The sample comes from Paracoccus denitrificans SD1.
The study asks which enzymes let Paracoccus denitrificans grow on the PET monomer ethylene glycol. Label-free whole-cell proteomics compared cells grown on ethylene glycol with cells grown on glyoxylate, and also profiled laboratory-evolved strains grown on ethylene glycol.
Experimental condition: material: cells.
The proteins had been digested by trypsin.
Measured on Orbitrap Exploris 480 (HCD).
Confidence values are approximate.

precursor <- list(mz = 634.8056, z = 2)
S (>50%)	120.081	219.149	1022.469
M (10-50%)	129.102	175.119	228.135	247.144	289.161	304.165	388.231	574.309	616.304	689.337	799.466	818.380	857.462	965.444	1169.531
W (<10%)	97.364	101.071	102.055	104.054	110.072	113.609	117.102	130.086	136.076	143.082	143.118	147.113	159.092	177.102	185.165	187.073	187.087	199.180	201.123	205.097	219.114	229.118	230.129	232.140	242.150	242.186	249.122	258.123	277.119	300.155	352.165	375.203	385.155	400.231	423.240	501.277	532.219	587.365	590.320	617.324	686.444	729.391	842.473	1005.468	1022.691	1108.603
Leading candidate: VFGFEDWVGGR, probability 99%
Modified residues: none
Formula: C60H81N15O16
Monoisotopic mass: 1267.5986 Da
Explained intensity: 66%
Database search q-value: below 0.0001
Protein match: Glucose-6-phosphate isomerase (pgi, A1B3E8)
Protein's organism: Paracoccus denitrificans
Precursor neutral mass: 1267.597 Da
Ion assignments: 102.055 is imm E, 120.081 is imm F, 159.092 is imm W, 175.119 is y1+, 177.102 is internal FG-CO, 205.097 is internal FG, 219.149 is a2+, 232.140 is y2+, 247.144 is b2+, 249.122 is internal FE-CO, 277.119 is internal FE, 289.161 is y3+, 304.165 is b3+, 352.165 is internal FGF, 388.231 is y4+, 574.309 is y5+, 689.337 is y6+, 818.380 is y7+, 965.444 is y8+, 1022.469 is y9+, 1169.531 is y10+